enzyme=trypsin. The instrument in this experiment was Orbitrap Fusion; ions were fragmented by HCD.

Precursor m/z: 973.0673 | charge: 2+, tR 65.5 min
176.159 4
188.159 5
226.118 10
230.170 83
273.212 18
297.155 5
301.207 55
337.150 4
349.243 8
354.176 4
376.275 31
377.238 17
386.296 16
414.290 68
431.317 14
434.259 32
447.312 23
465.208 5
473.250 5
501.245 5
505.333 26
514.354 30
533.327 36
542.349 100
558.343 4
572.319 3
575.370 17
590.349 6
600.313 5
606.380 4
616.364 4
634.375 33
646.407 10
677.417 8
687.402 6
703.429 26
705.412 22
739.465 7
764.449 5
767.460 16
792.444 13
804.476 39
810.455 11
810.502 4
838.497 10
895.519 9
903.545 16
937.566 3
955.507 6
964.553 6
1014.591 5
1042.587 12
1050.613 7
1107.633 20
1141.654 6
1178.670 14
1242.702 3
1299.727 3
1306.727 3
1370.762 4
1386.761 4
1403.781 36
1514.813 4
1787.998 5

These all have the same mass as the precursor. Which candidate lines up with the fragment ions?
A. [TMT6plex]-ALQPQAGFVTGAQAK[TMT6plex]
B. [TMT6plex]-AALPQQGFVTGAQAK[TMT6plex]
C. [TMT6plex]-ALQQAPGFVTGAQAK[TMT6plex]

Answer A: [TMT6plex]-ALQPQAGFVTGAQAK[TMT6plex]. A count of matched b and y ions gives 23 for A, 17 for B and 20 for C.

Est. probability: 99%
Fragment annotation:
mz,ion
226.118,QP internal
230.170,whole tag
273.212,a1
297.155,PQA internal
301.207,b1
354.176,QPQ internal
376.275,y1
386.296,a2
414.290,b2
447.312,y2
501.245,PQAGF internal
514.354,a3
542.349,b3
558.343,y3-NH3
575.370,y3
600.313,PQAGFV internal
646.407,y4
703.429,y5
739.465,a5
767.460,b5
804.476,y6
810.502,a6
838.497,b6
895.519,b7
903.545,y7
964.553,precursor-NH3++
1014.591,a8
1042.587,b8
1050.613,y8
1107.633,y9
1141.654,b9
1178.670,y10
1242.702,b10
1299.727,b11
1306.727,y11
1370.762,b12
1386.761,y12-NH3
1403.781,y12
1514.813,y13-NH3